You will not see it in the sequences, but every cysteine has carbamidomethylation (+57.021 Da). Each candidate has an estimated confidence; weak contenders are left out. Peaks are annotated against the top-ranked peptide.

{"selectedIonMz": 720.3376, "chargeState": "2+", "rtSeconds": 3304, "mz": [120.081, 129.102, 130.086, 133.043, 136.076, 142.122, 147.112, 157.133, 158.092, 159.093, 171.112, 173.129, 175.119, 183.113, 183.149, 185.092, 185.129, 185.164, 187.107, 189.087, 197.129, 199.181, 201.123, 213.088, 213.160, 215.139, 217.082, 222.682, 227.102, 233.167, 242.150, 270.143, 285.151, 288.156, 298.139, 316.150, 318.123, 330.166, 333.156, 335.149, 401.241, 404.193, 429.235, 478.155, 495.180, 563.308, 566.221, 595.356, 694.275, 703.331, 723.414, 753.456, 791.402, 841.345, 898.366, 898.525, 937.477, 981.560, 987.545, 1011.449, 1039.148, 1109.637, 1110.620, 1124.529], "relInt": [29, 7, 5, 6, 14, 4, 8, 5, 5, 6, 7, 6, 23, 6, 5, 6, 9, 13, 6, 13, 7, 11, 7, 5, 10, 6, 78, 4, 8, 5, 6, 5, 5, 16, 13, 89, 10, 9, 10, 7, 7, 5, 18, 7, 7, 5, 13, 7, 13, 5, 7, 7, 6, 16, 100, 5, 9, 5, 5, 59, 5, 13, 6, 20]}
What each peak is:
175.119,y1
335.149,y2
495.180,y3
566.221,y4
694.275,y5
841.345,y6
898.366,y7
1011.449,y8
1124.529,y9
217.082,b2
316.150,b3
429.235,b4
158.092,y1-NH3
318.123,y2-NH3
478.155,y3-NH3
298.139,b3-H2O
189.087,a2
288.156,a3
401.241,a4
171.112,IG internal
185.164,VI-CO internal
213.160,VI internal
333.156,GFQ internal
404.193,GFQA internal
120.081,immonium F
133.043,immonium C(cam)
Peptide matches:
* TDVIIGFQACCR - highly likely
Modifications: only the fixed ones
Monoisotopic mass: 1438.6697 Da
Intensity explained: 70%
Bond coverage: 10 of 11
Source protein: Myosin-9 (MYH9, P35579)
Organism: Homo sapiens
Neutral mass: 1438.661 Da
Cleavage: one end was not made by the enzyme
Residues whose order the peaks leave open: T1-D2

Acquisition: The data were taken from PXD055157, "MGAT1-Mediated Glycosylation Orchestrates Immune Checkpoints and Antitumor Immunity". Derived from Homo sapiens. Conditions of this sample: strain: MDA-MB-468; material: cell lysate; extract: anti-Flag immunopurification, on-bead digest. Enzyme: trypsin. Measured on Q Exactive Plus (HCD).